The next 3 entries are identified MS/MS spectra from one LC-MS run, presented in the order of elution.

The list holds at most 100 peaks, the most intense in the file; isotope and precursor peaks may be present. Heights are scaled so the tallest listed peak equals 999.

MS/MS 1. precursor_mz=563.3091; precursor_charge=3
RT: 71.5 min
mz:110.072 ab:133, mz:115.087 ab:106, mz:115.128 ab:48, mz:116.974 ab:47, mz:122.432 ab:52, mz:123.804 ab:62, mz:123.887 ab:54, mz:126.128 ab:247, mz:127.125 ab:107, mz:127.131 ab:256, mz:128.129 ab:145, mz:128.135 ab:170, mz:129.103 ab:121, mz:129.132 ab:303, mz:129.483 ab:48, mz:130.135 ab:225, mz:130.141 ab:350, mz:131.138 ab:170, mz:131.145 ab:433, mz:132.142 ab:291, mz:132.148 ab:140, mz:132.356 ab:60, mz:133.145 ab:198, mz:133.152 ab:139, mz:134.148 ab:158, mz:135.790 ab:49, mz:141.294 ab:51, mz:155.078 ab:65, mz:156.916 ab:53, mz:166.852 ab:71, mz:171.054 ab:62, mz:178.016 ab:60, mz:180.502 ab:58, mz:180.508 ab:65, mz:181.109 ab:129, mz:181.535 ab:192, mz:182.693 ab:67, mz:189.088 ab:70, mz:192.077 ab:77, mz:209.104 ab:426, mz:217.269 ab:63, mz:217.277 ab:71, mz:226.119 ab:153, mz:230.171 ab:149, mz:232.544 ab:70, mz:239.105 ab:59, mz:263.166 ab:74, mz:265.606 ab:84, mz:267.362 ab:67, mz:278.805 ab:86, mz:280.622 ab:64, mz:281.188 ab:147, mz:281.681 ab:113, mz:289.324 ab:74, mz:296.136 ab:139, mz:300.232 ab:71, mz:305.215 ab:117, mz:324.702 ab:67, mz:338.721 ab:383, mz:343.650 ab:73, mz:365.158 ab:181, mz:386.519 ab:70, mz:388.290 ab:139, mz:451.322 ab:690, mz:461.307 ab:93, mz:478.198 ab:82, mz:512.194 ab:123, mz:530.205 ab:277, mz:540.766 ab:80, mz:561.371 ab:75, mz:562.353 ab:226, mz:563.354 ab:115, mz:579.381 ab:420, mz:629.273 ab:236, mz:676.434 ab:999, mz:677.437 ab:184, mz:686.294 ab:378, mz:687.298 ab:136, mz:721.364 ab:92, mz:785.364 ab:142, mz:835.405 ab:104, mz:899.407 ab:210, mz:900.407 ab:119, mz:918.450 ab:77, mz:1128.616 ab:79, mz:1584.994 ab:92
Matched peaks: 451.322 [y1 +K(tmtpro)]; 579.381 [y2 +Q]; 676.434 [y3 +P]; 338.721 [y3^2]; 209.104 [b2 +AH]; 296.136 [b3 +S]; 530.205 [b5 +SM(ox)]; 265.606 [b5^2]; 629.273 [b6 +V]; 686.294 [b7 +G]; 343.650 [b7^2]; 785.364 [b8 +V]; 899.407 [b9 +N]; 561.371 [y2-H2O]; 281.681 [y2-NH3^2]; 365.158 [b4-H2O]; 512.194 [b5-H2O]; 721.364 [b8-CH4SO]; 835.405 [b9-CH4SO]; 181.109 [a2]; 226.119 [internal-PQ]; 110.072 [immonium H]; 305.215 [cleaved tag]; 126.128 [tag reporter]; 127.125 [tag reporter]; 127.131 [tag reporter]; 128.129 [tag reporter]; 128.135 [tag reporter]; 129.132 [tag reporter]; 130.135 [tag reporter]; 130.141 [tag reporter]; 131.138 [tag reporter]; 131.145 [tag reporter]; 132.142 [tag reporter]; 132.148 [tag reporter]; 133.145 [tag reporter]; 133.152 [tag reporter]; 134.148 [tag reporter]; 677.437 [y3 13C]; 687.298 [b7 13C]; 900.407 [b9 13C]
Best hit: AHSSM(ox)VGVNLPQK(tmtpro) (99%)
Elemental formula: C66[13C]7H123N19[15N]2O22S; From protein: Phosphoglycerate kinase 1 (Pgk1, P09411)

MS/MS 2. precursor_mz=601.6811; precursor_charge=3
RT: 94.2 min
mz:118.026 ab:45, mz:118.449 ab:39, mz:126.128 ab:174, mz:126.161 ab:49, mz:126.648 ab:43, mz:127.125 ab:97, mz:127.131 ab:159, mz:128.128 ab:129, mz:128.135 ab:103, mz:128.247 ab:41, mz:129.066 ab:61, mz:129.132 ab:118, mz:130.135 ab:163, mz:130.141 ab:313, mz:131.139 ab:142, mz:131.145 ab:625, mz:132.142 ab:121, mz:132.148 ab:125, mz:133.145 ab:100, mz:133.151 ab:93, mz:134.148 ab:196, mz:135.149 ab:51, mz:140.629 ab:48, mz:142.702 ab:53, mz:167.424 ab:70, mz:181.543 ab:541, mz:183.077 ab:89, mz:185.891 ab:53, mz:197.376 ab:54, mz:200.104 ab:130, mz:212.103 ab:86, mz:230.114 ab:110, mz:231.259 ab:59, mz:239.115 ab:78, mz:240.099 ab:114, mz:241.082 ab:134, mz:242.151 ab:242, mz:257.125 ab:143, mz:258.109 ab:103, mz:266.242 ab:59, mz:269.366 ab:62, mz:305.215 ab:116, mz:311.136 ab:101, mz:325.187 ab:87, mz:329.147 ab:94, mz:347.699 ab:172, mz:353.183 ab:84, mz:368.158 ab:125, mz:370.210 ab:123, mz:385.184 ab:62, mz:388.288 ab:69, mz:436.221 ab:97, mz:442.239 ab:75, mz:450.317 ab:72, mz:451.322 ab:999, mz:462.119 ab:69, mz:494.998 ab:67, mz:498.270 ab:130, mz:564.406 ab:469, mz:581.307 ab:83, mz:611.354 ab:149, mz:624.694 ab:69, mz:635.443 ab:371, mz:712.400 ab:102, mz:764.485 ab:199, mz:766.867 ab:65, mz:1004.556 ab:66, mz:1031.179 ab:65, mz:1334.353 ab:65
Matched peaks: 451.322 [y1 +K(tmtpro)]; 564.406 [y2 +L]; 635.443 [y3 +A]; 764.485 [y4 +E]; 242.151 [b2 +LQ]; 370.210 [b3 +Q]; 498.270 [b4 +Q]; 611.354 [b5 +L]; 712.400 [b6 +T]; 353.183 [b3-NH3]; 200.104 [internal-QA]; 212.103 [internal-TQ-H2O]; 230.114 [internal-TQ]; 240.099 [internal-QE-H2O]; 257.125 [internal-QQ]; 258.109 [internal-QE]; 311.136 [internal-AQE-H2O]; 329.147 [internal-AQE]; 385.184 [internal-QQQ]; 305.215 [cleaved tag]; 126.128 [tag reporter]; 127.125 [tag reporter]; 127.131 [tag reporter]; 128.128 [tag reporter]; 128.135 [tag reporter]; 129.132 [tag reporter]; 130.135 [tag reporter]; 130.141 [tag reporter]; 131.139 [tag reporter]; 131.145 [tag reporter]; 132.142 [tag reporter]; 132.148 [tag reporter]; 133.145 [tag reporter]; 133.151 [tag reporter]; 134.148 [tag reporter]; 135.149 [tag reporter]
Best hit: LQQQLTQAQEALK(tmtpro) (99%)
Elemental formula: C72[13C]7H136N20[15N]2O25; From protein: Transducin beta-like protein 2 (Tbl2, Q9R099)

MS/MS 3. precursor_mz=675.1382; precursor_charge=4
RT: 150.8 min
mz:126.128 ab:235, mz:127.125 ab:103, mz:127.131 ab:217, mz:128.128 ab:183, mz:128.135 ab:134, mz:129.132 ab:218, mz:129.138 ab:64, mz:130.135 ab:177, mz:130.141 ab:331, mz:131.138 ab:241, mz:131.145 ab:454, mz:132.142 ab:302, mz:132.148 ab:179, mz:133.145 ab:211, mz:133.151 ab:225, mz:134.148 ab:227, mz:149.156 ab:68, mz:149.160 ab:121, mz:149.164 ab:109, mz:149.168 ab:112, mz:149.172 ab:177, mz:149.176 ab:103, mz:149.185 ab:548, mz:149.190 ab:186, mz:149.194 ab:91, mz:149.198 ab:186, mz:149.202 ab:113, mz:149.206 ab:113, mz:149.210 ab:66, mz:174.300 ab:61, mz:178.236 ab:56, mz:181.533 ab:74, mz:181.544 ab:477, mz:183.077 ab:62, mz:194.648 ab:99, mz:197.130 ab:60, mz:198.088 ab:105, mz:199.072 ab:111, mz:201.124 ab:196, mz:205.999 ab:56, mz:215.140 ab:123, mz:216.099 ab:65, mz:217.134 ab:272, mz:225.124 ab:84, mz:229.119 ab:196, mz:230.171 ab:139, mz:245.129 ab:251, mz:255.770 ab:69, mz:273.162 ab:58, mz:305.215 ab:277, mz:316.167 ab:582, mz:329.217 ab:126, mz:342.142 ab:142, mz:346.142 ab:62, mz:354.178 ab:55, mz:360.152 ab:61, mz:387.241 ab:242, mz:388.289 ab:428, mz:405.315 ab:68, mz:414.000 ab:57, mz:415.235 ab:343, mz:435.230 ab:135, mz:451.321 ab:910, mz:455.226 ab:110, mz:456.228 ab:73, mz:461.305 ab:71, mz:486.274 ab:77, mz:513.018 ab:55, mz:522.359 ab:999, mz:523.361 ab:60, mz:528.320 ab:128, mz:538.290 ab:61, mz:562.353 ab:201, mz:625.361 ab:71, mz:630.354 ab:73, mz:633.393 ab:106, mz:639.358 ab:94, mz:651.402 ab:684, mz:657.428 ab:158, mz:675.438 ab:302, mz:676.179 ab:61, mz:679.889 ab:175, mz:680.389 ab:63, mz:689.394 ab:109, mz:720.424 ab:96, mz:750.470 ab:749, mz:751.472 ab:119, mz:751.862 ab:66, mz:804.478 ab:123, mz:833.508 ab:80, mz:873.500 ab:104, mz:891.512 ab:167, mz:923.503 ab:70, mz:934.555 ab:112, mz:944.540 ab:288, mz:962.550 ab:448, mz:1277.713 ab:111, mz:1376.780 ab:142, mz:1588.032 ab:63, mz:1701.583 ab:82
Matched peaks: 451.321 [y1 +K(tmtpro)]; 522.359 [y2 +A]; 651.402 [y3 +E]; 750.470 [y4 +V]; 804.478 [b4]; 891.512 [b5 +S]; 962.550 [b6 +A]; 1277.713 [b9 +PFA]; 639.358 [b9^2]; 1376.780 [b10 +V]; 633.393 [y3-H2O]; 225.124 [b2-H2O]; 657.428 [b3-H2O]; 329.217 [b3-H2O^2]; 873.500 [b5-H2O]; 944.540 [b6-H2O]; 630.354 [b9-H2O^2]; 679.889 [b10-H2O^2]; 215.140 [a2]; 934.555 [a6]; 316.167 [internal-APF]; 360.152 [internal-GSNT]; 415.235 [internal-PFAV]; 528.320 [internal-PFAVI]; 675.438 [internal-LK(tmtpro)E]; 720.424 [internal-K(tmtpro)ESA]; 305.215 [cleaved tag]; 126.128 [tag reporter]; 127.125 [tag reporter]; 127.131 [tag reporter]; 128.128 [tag reporter]; 128.135 [tag reporter]; 129.132 [tag reporter]; 129.138 [tag reporter]; 130.135 [tag reporter]; 130.141 [tag reporter]; 131.138 [tag reporter]; 131.145 [tag reporter]; 132.142 [tag reporter]; 132.148 [tag reporter]; 133.145 [tag reporter]; 133.151 [tag reporter]; 134.148 [tag reporter]; 523.361 [y2 13C]; 680.389 [b10-H2O^2 13C]; 751.472 [y4 13C]
Best hit: ELK(tmtpro)ESAPFAVIGSNTVVEAK(tmtpro) (90%)
Elemental formula: C109[13C]14H203N25[15N]4O37

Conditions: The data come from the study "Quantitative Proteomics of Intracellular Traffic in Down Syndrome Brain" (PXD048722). The biological source of the sample is Mus musculus. Recorded for this sample: strain: Ts65Dn x B6C3F1 offspring; material: cerebral cortex synaptic fraction; extract: Triton-insoluble synaptic fraction. enzyme=trypsin. The spectra were recorded on Orbitrap Fusion.